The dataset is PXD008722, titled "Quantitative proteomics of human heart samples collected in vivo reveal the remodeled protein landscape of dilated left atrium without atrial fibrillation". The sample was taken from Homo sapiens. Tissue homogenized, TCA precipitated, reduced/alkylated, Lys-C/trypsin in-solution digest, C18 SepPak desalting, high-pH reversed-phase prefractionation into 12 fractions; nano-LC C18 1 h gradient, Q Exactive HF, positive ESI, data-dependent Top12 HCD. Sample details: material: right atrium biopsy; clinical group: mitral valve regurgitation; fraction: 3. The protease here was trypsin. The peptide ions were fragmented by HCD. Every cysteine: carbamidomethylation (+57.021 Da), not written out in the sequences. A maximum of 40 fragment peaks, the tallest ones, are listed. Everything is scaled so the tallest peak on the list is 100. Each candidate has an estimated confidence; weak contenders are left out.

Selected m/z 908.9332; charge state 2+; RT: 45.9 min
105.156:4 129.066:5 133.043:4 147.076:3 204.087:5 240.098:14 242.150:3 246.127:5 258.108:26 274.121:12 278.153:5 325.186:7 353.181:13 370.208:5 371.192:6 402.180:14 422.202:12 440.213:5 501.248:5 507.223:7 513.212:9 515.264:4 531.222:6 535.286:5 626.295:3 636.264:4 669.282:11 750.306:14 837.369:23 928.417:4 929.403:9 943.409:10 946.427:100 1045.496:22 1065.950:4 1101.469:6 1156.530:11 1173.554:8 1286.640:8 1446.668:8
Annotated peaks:
133.04  immonium C(cam)
240.10  b2-H2O
242.15  internal QI
246.13  internal IC-CO
258.11  b2
274.12  internal IC
278.15  y2
325.19  internal QVP
353.18  b3-H2O
371.19  b3
402.18  internal QIC
440.21  internal PVNE
501.25  internal CLQV
507.22  y4
513.21  b4-H2O
515.26  internal QICL
531.22  b4
626.30  b5-H2O
636.26  y5
669.28  internal PVNEND
750.31  y6
928.42  y8-H2O
929.40  y8-NH3
946.43  y8
1045.50  y9
1156.53  y10-NH3
1173.55  y10
1286.64  y11
1446.67  y12
Match: EQICLQVPVNENDMK [99%]
Modifications: only the fixed ones
Molecular formula: C75H125N21O27S2
Theoretical neutral mass: 1815.8495 Da
Error: +1.3 ppm
Bond coverage: 10 of 14
Order taken from the database: E1-Q2, P8-V9, N12-D13, M14-K15